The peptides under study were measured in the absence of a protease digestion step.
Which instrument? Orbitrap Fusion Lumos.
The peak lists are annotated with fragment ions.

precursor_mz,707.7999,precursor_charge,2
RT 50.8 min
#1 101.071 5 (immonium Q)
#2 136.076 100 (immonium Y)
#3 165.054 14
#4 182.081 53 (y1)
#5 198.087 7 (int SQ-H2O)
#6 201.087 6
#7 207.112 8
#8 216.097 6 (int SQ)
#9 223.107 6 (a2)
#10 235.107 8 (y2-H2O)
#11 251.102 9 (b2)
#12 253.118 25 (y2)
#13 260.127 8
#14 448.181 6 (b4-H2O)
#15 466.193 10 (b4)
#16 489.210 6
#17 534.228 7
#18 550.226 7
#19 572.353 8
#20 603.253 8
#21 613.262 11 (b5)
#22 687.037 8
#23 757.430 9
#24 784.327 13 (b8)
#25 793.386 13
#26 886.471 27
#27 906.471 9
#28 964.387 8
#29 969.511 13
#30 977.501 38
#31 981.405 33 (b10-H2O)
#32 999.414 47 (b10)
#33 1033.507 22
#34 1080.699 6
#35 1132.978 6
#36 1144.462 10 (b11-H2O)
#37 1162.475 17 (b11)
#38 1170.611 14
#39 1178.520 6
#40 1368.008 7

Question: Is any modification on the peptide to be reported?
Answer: None.

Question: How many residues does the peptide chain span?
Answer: It has 13 residues.

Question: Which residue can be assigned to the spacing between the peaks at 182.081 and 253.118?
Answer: That is a gap of 71.037, so it matches alanine (A) (residue mass 71.037).

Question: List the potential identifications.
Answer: YSSQFGGGSQYAY
Posterior probability: 99%
Could also be: none found

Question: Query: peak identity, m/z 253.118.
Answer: The signal at m/z 253.118 is annotated y2: the last 2 residues (AY), charge 1+.